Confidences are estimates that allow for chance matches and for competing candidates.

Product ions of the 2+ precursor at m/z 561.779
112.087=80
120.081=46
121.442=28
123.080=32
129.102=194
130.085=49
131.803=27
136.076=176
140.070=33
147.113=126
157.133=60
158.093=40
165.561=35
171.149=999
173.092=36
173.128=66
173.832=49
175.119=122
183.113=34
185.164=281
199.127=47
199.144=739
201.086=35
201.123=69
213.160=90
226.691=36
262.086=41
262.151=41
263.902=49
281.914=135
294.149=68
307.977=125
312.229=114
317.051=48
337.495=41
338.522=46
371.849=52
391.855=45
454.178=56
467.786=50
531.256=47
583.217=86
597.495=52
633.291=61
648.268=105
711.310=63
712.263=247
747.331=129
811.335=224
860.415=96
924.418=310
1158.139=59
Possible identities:
1) VVIVEEC[Carbamidomethyl]M[Oxidation]K (near certain)
Matched intensity: 66%
Backbone bonds with an ion: 7 of 8
Order not fixed by the main ion series: none
What each peak is: y1-H2O 129.102; y1-NH3 130.085; y1 147.113; a2 171.149; internal VI-CO 185.164; b2 199.144; internal VI 213.160; y2 294.149; b3 312.229; y3 454.178; y4 583.217; y5-CH4SO 648.268; y5 712.263; y6-CH4SO 747.331; y6 811.335; y7-CH4SO 860.415; y7 924.418

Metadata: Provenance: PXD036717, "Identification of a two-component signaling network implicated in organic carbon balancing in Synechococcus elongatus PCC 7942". Source organism: Synechococcus elongatus PCC 7942 = FACHB-805. Experimental condition: strain: PCC 7942; material: cells; genotype: sucrose export strain (CscB-SPS); extract: streptavidin-enriched biotinylated proteins; comparison: ManS-APEX2 bait versus parent strain without fusion. Digestion of the proteins employed trypsin. Tandem mass spectra were obtained on Q Exactive. Processing: isotope clusters collapsed and converted to charge 1; other peaks left as measured.